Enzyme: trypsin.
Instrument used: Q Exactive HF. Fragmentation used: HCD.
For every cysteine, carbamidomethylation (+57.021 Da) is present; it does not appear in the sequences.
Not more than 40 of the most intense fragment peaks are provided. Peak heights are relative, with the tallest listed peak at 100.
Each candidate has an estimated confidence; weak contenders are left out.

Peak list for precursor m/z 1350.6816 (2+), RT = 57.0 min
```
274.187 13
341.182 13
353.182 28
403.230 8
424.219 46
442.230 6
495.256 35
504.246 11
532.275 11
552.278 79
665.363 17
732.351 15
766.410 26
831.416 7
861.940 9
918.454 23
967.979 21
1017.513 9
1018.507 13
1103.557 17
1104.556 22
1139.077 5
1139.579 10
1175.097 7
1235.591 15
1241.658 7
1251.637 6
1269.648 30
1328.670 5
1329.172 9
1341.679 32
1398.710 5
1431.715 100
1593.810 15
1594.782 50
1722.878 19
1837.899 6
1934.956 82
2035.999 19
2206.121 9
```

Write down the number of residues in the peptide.
Peptide length = 25 residues.

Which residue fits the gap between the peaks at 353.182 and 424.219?
The residue matching the gap of 71.037 is alanine (A), residue mass 71.037.

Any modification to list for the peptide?
Yes, the peptide bears cyclisation to pyroglutamate on the N-terminus.

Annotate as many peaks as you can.
- y2 +VR, 274.187
- y3 +E, 403.230
- y4 +E, 532.275
- y6 +AE, 732.351
- y7 +V, 831.416
- y8 +S, 918.454
- y9 +V, 1017.513
- y10 +S, 1104.556
- y11 +M, 1235.591
- y13 +PV, 1431.715
- y14 +Y, 1594.782
- y15 +K, 1722.878
- y15++, 861.940
- y16 +D, 1837.899
- y17 +P, 1934.956
- y17++, 967.979
- y18 +T, 2035.999
- y18++, 1018.507
- y20 +GL, 2206.121
- y20++, 1103.557
- y21++ +A, 1139.077
- b3 +(-17.03)-QIQ, 353.182
- b4 +A, 424.219
- b5 +A, 495.256
- b6 +G, 552.278
- b7 +L, 665.363
- b8 +T, 766.410
- b12, 1269.648
- b12-H2O, 1251.637
- a12, 1241.658
- precursor-H2O++, 1341.679
- int PDK, 341.182
- int TPDK, 442.230
- int PDKY, 504.246
- y21++ isotope, 1139.579

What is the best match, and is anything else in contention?
(-17.03)-QIQAAGLTPDKYPVMSVSVAEEEVR, 0.99

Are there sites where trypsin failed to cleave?
Number missed: 1, directly after K11.

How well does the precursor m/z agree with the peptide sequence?
Against the calculated m/z of 1350.6811, the error is +0.4 ppm.